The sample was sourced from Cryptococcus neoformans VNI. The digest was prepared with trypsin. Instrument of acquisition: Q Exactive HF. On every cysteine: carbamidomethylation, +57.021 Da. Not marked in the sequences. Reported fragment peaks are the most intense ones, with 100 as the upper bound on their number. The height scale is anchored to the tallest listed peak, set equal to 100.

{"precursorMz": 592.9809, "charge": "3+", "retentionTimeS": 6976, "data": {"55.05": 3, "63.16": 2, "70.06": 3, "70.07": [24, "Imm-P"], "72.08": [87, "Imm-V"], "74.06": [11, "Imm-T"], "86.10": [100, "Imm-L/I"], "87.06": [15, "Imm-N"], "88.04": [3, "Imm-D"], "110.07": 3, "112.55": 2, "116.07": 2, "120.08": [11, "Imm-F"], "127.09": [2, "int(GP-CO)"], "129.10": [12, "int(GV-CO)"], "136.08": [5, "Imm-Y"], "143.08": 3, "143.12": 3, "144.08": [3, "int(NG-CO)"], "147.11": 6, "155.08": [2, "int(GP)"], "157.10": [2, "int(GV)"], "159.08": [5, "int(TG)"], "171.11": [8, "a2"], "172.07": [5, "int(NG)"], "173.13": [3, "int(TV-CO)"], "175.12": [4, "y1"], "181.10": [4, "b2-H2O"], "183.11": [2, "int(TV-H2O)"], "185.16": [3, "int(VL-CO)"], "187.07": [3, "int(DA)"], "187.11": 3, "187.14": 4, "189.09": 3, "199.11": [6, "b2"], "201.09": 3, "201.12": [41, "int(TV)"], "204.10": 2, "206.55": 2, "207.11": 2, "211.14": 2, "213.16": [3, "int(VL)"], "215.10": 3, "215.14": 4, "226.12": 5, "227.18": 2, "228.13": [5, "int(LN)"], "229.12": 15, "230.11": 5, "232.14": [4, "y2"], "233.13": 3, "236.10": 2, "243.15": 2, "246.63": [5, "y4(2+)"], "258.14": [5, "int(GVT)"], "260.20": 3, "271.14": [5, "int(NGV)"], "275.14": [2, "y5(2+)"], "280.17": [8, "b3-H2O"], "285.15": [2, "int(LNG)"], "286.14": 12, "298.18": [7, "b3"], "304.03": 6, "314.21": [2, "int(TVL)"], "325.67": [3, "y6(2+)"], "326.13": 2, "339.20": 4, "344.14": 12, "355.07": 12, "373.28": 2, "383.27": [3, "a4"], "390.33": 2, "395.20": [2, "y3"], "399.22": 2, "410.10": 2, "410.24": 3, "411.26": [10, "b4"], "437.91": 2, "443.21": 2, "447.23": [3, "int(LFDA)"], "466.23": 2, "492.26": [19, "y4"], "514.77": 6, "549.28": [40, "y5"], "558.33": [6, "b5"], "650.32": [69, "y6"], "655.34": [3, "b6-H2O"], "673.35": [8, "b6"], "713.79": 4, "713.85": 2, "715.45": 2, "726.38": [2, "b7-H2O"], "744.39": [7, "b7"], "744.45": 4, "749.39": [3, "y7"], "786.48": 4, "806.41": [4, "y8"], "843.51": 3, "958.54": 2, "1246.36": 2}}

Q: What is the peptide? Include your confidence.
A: PTVLFDALNGVTGPYGR, probability 0.99

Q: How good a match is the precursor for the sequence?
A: The mass error is +0.1 ppm, as the calculated m/z is 592.9808.

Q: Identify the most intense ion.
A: The peak at m/z 86.10 comes from Imm-L/I, that is, the immonium ion of leucine or isoleucine.

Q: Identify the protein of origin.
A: phosphoglucomutase (alpha-D-glucose-1,6-bisphosphate-dependent) (CNAG_06313, J9W313), residues 211 to 227.